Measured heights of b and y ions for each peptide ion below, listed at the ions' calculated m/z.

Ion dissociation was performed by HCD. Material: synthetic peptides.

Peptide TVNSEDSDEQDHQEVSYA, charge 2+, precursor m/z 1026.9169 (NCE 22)
{201.123, 45} <b2>
{253.118, 67} <y2>
{315.166, 45} <b3>
{340.150, 82} <y3>
{402.198, 21} <b4>
{439.219, 31} <y4>
{531.241, 19} <b5>
{568.261, 5} <y5>
{646.268, 29} <b6>
{696.320, 6} <y6>
{733.300, 9} <b7>
{743.290, 10} <b13^2>
{807.811, 69} <b14^2>
{826.321, 3} <y14^2>
{833.379, 16} <y7>
{848.327, 58} <b8>
{857.345, 100} <b15^2>
{869.837, 9} <y15^2>
{900.861, 98} <b16^2>
{926.859, 75} <y16^2>
{948.406, 20} <y8>
{976.393, 4} <y17^2>
{977.369, 11} <b9>
{982.393, 62} <b17^2>
{1076.464, 16} <y9>
{1105.428, 6} <b10>
{1205.507, 18} <y10>
{1220.455, 6} <b11>
{1320.534, 18} <y11>
{1357.514, 5} <b12>
{1407.566, 30} <y12>
{1485.572, 8} <b13>
{1522.593, 45} <y13>
{1614.615, 33} <b14>
{1651.635, 13} <y14>
{1713.683, 64} <b15>
{1738.667, 21} <y15>
{1800.715, 11} <b16>
{1852.710, 14} <y16>

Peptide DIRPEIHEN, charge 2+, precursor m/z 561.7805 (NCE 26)
{133.061, 18} <y1>
{229.118, 1} <b2>
{262.103, 11} <y2>
{385.219, 9} <b3>
{399.162, 18} <y3>
{431.233, 55} <b7^2>
{447.725, 4} <y7^2>
{495.754, 100} <b8^2>
{504.267, 91} <y8^2>
{512.246, 9} <y4>
{611.315, 20} <b5>
{724.399, 43} <b6>
{738.342, 10} <y6>
{861.458, 36} <b7>
{894.443, 2} <y7>
{990.500, 4} <b8>

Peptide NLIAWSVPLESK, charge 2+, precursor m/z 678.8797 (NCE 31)
{147.113, 2} <y1>
{228.134, 76} <b2>
{234.145, 9} <y2>
{341.218, 60} <b3>
{363.187, 7} <y3>
{412.255, 12} <b4>
{473.256, 2} <y8^2>
{476.271, 2} <y4>
{565.316, 1} <y10^2>
{573.324, 100} <y5>
{598.335, 2} <b5>
{672.393, 12} <y6>
{685.367, 1} <b6>
{759.425, 27} <y7>
{945.504, 28} <y8>
{1016.541, 42} <y9>
{1129.625, 14} <y10>

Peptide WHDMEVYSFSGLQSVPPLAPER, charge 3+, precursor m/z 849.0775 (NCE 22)
{175.119, 1} <y1>
{324.146, 1} <b2>
{341.698, 1} <y6^2>
{390.224, 50} <y7^2>
{401.214, 8} <y3>
{439.758, 2} <y8^2>
{472.251, 4} <y4>
{547.304, 2} <y10^2>
{570.213, 1} <b4>
{670.274, 2} <b11^2>
{682.388, 4} <y6>
{699.255, 1} <b5>
{726.816, 3} <b12^2>
{779.441, 100} <y7>
{790.846, 6} <b13^2>
{798.324, 4} <b6>
{834.362, 11} <b14^2>
{878.509, 5} <y8>
{883.896, 5} <b15^2>
{961.387, 3} <b7>
{965.541, 8} <y9>
{1037.491, 1} <b18^2>
{1048.419, 1} <b8>
{1073.009, 1} <b19^2>
{1093.600, 3} <y10>
{1195.488, 1} <b9>
{1282.520, 1} <b10>
{1339.541, 2} <b11>
{1452.625, 2} <b12>
{1766.784, 3} <b15>